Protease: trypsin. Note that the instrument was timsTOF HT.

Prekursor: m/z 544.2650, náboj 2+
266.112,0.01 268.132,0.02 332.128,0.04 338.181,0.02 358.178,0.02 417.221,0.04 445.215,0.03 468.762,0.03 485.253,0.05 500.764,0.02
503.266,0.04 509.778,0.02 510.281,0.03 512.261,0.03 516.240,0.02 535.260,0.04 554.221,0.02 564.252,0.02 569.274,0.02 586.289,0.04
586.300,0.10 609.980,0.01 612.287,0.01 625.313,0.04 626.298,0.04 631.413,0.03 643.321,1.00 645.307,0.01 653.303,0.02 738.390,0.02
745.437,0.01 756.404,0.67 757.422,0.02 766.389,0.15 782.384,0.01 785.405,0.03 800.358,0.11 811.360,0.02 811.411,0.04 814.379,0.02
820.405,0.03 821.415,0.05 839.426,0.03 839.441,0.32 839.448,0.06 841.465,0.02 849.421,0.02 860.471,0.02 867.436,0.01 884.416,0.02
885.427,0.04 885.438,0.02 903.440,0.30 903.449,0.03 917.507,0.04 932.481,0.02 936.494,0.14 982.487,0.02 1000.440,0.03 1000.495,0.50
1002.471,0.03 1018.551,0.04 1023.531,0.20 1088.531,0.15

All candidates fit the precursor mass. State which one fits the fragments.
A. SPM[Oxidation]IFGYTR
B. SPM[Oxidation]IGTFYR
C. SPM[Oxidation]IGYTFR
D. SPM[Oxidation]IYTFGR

B, which is SPM[Oxidation]IGTFYR. Matched b and y ion counts: 6 for A, 9 for B, 7 for C and 6 for D.

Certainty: near certain
Marked peaks:
ion	m/z
b3-64	268.132
b3	332.128
y2	338.181
int(PM[Oxidation]I)	358.178
b4	445.215
y3	485.253
precursor-18^2	535.260
y4-17	569.274
y4	586.300
y5-18	625.313
y5-17	626.298
y5	643.321
y6-18	738.390
y6	756.404
y7-64	839.441
b8-64	849.421
y7-18	885.427
y7	903.440
y8-64	936.494
y8-18	982.487
y8	1000.495